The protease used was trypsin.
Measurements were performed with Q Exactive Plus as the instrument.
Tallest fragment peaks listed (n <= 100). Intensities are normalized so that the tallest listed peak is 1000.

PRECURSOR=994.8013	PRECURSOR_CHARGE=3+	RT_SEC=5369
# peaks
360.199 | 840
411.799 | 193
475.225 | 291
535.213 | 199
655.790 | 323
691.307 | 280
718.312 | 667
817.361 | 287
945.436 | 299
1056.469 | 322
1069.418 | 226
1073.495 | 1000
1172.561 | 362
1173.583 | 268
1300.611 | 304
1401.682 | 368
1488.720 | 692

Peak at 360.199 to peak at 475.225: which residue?
The peaks are 115.026 apart, matching aspartate (D) with residue mass 115.027.

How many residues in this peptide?
The peptide has 25 residues.

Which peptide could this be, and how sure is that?
RHC(cam)AYEHDIQALSTQVQQVQDDGQR - 0.99

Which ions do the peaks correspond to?
1073.495	y9
360.199	y3
1488.720	y13
718.312	y6
1401.682	y12
1172.561	y10
655.790	b10(2+)
1056.469	y9-17
1300.611	y11
945.436	y8
475.225	y4
691.307	b11(2+)
1069.418	b8
535.213	b8(2+)

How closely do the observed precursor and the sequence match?
The theoretical value, m/z 994.8006, yields a relative error of +0.8 ppm.